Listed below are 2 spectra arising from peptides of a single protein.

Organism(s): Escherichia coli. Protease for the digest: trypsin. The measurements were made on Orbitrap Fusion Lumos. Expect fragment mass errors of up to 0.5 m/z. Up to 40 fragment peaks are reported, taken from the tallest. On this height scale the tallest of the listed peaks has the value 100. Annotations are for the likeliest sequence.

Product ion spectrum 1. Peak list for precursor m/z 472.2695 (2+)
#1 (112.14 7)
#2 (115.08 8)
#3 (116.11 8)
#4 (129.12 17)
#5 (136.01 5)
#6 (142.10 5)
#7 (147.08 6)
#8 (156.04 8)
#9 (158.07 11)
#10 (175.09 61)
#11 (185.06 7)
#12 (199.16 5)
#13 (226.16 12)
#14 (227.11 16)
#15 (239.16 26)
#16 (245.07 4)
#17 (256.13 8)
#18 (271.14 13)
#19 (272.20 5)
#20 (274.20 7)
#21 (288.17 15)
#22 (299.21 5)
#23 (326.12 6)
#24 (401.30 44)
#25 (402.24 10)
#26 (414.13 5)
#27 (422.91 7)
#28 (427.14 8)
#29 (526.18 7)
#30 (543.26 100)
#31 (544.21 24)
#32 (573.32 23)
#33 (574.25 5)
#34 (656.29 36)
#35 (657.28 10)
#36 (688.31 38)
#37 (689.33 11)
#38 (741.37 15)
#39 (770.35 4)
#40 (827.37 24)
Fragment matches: y1 = 175.09, y2 = 288.17, y3 = 401.30, y5 = 573.32, y6 = 688.31, y7²⁺ = 422.91, b2 = 256.13, b5 = 543.26, b6 = 656.29, y1-NH3 = 158.07, y2-NH3 = 271.14, y7-NH3 = 827.37, b2-NH3 = 239.16, b5-NH3 = 526.18, a7 = 741.37, y3+i = 402.24, b5+i = 544.21, y5+i = 574.25, b6+i = 657.28, y6+i = 689.33
Candidates, best first: {"VRDGDIIR": "very strong, 99%"}

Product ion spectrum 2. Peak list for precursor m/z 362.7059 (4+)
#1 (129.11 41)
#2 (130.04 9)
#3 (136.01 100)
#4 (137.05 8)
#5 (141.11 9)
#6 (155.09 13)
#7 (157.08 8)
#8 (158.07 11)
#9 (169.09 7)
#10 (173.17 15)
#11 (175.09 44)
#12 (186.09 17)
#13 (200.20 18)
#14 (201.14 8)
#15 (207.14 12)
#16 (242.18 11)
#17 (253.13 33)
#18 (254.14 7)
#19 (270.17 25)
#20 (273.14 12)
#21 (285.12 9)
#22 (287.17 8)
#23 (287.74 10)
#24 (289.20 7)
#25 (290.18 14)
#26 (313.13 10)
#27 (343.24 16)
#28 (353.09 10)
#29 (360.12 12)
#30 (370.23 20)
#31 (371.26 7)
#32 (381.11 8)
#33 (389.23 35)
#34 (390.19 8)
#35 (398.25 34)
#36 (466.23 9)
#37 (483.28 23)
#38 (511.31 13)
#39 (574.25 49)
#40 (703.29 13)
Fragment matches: y1 = 175.09, y2 = 290.18, y3 = 389.23, y5 = 574.25, y5²⁺ = 287.74, y6 = 703.29, b2 = 270.17, b3 = 398.25, b4 = 511.31, b8²⁺ = 466.23, y1-H2O = 157.08, y1-NH3 = 158.07, y2-NH3 = 273.14, a2 = 242.18, a3 = 370.23, a4 = 483.28, b2-NH3 or y7-H2O³⁺ = 253.13, Y immonium = 136.01, y3+i = 390.19
Candidates, best first: {"IRQLYAEGKVDR": "very strong, 99%"}

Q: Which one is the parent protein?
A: Phosphogluconate dehydratase (edd, P0ADF7).

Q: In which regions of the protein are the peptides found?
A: IRQLYAEGKVDR (193-204), VRDGDIIR (538-545).

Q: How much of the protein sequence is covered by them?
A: Coverage: 20 of 603 residues, 3%.